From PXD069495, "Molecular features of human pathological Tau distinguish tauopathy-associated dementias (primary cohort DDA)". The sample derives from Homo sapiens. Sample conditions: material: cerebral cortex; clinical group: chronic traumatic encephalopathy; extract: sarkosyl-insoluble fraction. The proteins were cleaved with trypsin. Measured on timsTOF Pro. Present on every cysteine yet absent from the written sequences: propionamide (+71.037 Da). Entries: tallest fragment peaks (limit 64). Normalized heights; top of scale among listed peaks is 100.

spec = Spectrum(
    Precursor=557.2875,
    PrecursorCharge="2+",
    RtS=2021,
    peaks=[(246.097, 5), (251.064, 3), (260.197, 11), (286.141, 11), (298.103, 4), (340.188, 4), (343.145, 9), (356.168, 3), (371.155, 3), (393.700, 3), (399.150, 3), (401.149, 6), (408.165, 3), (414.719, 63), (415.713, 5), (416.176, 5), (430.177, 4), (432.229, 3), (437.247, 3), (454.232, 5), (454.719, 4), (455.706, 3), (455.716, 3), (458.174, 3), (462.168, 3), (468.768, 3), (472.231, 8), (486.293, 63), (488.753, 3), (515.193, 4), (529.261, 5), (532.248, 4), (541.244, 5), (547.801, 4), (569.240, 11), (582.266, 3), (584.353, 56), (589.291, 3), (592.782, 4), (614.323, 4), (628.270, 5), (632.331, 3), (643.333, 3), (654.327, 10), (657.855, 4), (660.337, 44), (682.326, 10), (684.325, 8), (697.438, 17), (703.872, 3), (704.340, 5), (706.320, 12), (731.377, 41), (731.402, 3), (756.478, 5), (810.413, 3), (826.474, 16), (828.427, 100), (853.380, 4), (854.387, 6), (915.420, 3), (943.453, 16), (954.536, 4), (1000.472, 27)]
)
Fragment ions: 260.197 is y2 | 486.293 is y4 | 660.337 is y5 | 731.377 is y6 | 828.427 is y7 | 414.719 is y7(2+) | 943.453 is y8 | 472.231 is y8(2+) | 1000.472 is y9 | 286.141 is b3 | 454.232 is b5 | 628.270 is b6 | 854.387 is b8 | 810.413 is y7-18 | 340.188 is int(PEI) | 343.145 is int(PAC) | 401.149 is int(CPE) | 458.174 is int(DPAC) | 569.240 is int(PACPE) | 682.326 is int(PACPEI)
Peptide call: LGDPACPEIK
Confidence: confident
Mods: only the fixed ones; Chemical formula: C48H80N12O16S; Precursor mass error: +6.1 ppm; Intensity explained: 63%; Taxon: Homo sapiens
Probably co-isolated: TGQEIPVNVR [z=2] - 416.176 is b4 | 529.261 is b5 | 584.353 is y5 | 697.438 is y6 | 826.474 is y7 | 954.536 is y8